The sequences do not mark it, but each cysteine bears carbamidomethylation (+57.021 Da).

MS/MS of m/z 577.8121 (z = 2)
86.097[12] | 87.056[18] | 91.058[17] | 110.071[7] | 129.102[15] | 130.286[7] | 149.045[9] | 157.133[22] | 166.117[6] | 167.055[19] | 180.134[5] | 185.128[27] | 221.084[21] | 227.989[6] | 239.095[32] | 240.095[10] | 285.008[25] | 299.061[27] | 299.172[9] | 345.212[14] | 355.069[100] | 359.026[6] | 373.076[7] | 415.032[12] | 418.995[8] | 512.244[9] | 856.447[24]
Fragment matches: 345.21 is y3 +PTK, 856.45 is y8, 185.13 is b2 +AL, 299.17 is b3 +N, 129.10 is y1-H2O, 157.13 is a2, 512.24 is internal-PQTGQ, 86.10 is immonium L/I, 87.06 is immonium N
What it could be: {"ALNPQTGQPTK": "moderate, 65%"}
Observed mass: 1153.610 Da

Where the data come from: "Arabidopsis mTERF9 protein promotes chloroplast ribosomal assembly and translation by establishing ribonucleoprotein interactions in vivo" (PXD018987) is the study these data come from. This sample is of Arabidopsis thaliana origin. Enzyme used for proteolysis: trypsin. Measurements were performed with Q Exactive as the instrument.